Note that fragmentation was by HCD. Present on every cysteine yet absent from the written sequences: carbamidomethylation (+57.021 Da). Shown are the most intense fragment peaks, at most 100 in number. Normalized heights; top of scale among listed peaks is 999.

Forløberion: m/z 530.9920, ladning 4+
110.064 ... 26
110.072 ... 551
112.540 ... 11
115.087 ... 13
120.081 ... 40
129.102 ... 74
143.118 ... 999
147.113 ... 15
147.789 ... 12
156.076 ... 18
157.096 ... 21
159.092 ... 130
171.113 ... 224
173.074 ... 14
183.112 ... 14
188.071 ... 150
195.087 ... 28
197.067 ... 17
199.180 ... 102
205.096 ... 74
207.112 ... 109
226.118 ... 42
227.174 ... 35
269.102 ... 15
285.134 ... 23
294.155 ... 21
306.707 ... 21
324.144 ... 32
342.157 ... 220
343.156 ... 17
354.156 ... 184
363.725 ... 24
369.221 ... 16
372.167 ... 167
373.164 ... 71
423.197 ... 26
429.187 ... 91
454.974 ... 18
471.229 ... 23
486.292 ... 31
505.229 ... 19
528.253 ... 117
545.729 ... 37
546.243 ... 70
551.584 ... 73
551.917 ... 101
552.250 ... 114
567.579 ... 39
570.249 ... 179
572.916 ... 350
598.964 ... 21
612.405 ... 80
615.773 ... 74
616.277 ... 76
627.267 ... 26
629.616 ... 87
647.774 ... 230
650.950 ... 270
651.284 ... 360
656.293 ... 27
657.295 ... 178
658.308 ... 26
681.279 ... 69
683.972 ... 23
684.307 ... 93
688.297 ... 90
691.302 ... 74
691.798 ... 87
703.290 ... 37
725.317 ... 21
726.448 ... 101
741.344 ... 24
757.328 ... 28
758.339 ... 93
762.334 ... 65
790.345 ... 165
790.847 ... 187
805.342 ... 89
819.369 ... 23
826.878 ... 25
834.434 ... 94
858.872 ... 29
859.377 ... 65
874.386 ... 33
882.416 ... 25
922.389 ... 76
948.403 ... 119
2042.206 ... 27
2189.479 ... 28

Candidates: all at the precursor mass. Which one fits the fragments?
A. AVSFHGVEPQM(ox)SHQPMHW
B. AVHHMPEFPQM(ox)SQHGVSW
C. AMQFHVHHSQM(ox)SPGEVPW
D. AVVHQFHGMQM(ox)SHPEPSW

Answer: A (AVSFHGVEPQM(ox)SHQPMHW). Matches (b and y ions) = 11 for A, 4 for B, 2 for C and 4 for D.

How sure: high, 99%
Assigned peaks: 205.096 y1, 342.157 y2, 570.249 y4, 922.389 y7, 647.774 y10²⁺, 790.345 y13²⁺, 858.872 y14²⁺, 572.916 y14³⁺, 650.950 y16³⁺, 683.972 y17³⁺, 171.113 b2, 324.144 y2-H2O, 681.279 y5-NH3, 615.773 y10-CH4SO²⁺, 703.290 y11-H2O²⁺, 758.339 y13-CH4SO²⁺, 826.878 y14-CH4SO²⁺, 143.118 a2, 129.102 internal GV-CO, 157.096 internal GV, 195.087 internal HG, 226.118 internal PQ, 285.134 internal FH, 294.155 internal HGV, 354.156 internal SFH-H2O, 372.167 internal SFH, 423.197 internal HGVE, 429.187 internal SFHG, 110.072 H immonium, 120.081 F immonium, 159.092 W immonium, 616.277 y10-CH4SO²⁺ 13C, 651.284 y16³⁺ 13C, 790.847 y13²⁺ 13C